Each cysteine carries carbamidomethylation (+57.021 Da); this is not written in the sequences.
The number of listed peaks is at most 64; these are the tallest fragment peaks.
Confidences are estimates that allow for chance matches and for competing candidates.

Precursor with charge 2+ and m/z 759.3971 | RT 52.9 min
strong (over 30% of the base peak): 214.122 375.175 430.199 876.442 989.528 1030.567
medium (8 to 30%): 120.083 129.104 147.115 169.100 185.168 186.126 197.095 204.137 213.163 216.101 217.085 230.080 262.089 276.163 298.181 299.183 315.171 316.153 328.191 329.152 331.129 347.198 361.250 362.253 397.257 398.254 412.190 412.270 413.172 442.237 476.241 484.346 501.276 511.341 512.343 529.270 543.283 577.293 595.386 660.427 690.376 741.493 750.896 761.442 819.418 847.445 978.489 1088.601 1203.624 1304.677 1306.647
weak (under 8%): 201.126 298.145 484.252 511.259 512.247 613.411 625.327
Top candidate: VNTDVLGELTEAEK
ID confidence: firm
Could also be: none
PTMs: none
Error: +11.6 ppm
Explained intensity: 63%
Cleavages seen: 12 of 13
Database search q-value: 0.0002
Measured neutral mass: 1516.780 Da
Annotated peaks:
129.104,y1-H2O
147.115,y1
185.168,VL-CO internal
186.126,a2
197.095,b2-NH3
213.163,VL internal
214.122,b2
216.101,NT internal
217.085,TD internal
276.163,y2
298.145,b3-NH3
315.171,b3
316.153,TDV internal
328.191,DVL internal
331.129,NTD internal
347.198,y3
412.190,b4-H2O
413.172,b4-NH3
430.199,b4
476.241,y4
501.276,a5
511.259,b5-H2O
512.247,b5-NH3
529.270,b5
577.293,y5
625.327,b6-NH3
690.376,y6
819.418,y7
876.442,y8
989.528,y9
1088.601,y10
1203.624,y11
1304.677,y12

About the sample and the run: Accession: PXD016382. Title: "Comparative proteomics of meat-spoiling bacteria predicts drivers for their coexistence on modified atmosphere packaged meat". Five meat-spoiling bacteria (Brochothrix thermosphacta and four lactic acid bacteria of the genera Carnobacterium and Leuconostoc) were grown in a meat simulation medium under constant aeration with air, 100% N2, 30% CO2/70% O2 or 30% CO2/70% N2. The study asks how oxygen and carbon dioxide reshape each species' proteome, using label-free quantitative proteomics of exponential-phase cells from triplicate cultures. Sample conditions: material: bacterial cells; medium: meat simulation medium; time: exponential growth phase. Protease for the digest: trypsin. Acquisition details: instrument Q Exactive HF-X, fragmentation HCD.